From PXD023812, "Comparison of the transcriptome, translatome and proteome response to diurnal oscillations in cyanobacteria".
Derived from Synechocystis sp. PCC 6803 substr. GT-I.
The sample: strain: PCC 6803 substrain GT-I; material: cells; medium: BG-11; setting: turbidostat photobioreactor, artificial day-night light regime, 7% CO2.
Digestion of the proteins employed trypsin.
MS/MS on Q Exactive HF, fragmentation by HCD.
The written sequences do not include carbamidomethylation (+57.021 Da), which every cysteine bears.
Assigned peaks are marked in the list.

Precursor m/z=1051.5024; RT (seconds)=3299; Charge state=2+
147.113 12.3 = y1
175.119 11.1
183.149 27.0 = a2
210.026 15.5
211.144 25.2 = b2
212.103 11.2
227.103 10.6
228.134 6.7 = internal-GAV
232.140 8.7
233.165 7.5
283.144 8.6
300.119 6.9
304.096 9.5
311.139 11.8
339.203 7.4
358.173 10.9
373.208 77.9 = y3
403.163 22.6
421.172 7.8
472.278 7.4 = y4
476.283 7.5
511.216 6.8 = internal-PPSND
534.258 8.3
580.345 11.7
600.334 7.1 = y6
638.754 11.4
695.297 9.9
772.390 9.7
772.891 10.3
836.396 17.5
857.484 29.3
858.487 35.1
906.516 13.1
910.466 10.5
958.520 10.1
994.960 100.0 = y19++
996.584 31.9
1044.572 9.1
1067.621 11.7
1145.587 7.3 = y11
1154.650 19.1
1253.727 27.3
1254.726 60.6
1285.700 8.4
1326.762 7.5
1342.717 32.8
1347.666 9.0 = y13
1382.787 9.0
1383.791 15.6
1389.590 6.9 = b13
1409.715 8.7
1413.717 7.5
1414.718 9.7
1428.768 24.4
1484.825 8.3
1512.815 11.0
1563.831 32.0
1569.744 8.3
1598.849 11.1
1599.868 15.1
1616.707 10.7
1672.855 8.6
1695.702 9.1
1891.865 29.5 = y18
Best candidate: IPPSNDMAMTMEALGAVPEK
Confidence in the match: very likely
Mods: none
Formula: C89H148N22O30S3
Monoisotopic mass: 2100.9894 Da
Mass error: +0.4 ppm
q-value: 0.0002
From protein: C4-dicarboxylase binding protein (dctP, P73589)
Taxon: Synechocystis sp.
Order not fixed by the main ion series: P3-M7, A8-M9, T10-A13, G15-A16, P18-E19
Probable second peptide in the scan: ETSLCGLGMSAPNPVISTLR/2 at m/z 1052.03, with y1 175.119, y4 476.283, y9 996.584, y10 1067.621, y11 1154.650, y12 1285.700, y13 1342.717, y15 1512.815, y16 1672.855